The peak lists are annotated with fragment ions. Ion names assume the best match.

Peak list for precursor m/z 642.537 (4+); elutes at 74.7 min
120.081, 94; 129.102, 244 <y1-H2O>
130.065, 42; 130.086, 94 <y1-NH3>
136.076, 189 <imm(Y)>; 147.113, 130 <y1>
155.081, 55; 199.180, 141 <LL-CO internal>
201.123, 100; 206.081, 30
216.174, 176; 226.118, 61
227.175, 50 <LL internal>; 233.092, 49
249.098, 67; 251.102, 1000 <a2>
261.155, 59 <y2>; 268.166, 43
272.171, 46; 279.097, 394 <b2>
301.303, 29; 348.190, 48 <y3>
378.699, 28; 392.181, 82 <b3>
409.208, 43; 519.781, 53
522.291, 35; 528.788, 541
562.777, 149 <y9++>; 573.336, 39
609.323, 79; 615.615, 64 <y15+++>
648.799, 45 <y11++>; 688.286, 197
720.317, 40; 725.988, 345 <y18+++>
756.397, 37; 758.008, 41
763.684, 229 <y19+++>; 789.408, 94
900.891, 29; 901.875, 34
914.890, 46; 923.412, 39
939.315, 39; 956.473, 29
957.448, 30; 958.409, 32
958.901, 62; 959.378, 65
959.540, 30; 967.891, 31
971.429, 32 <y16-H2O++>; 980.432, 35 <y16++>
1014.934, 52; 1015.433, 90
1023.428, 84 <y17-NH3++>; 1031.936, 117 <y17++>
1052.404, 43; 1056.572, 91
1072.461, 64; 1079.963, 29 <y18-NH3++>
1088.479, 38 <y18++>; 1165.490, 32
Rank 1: DYLLCDYNRDGDSYRSPWSNK (very high)
Modifications: none | Elemental formula: C111H159N31O38S | Calculated mass: 2566.1183 Da | Intensity explained: 56% | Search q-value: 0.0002 | Precursor neutral mass: 2566.119 Da | Order not fixed by the main ion series: D1-Y2, Y7-D10, G11-D12, S13-W18

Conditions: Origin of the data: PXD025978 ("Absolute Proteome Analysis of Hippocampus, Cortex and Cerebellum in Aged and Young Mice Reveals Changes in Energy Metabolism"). Sample: Mus musculus. The protein sample was treated with trypsin for digestion. Mass spectrometer Q Exactive HF, fragmentation HCD.